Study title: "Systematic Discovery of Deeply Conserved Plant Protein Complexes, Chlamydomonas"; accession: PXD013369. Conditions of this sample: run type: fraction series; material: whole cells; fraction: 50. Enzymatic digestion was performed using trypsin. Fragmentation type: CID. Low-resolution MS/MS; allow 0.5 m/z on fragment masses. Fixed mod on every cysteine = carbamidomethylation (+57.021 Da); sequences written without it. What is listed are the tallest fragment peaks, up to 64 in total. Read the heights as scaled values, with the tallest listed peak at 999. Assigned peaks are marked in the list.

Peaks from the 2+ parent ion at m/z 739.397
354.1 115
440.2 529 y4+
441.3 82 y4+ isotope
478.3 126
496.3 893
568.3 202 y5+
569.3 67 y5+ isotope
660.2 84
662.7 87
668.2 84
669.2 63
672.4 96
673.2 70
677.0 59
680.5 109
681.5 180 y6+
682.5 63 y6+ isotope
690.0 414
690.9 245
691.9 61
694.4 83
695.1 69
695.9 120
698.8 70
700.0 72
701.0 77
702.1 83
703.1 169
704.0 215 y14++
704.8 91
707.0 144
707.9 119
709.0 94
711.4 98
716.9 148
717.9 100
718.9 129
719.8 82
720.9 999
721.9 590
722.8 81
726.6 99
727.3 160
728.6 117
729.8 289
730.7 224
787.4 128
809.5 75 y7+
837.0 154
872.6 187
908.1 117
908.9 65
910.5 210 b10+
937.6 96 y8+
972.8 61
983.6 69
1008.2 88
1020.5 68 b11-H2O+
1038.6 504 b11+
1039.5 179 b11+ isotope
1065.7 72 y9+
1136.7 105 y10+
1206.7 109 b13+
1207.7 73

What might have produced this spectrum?
AAGAAAQQQLQPAPR (0.99)

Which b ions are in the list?
b10, b11 and b13.

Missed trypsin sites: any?
Count: 0.

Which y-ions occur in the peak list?
y4, y5, y6, y7, y8, y9, y10 and y14.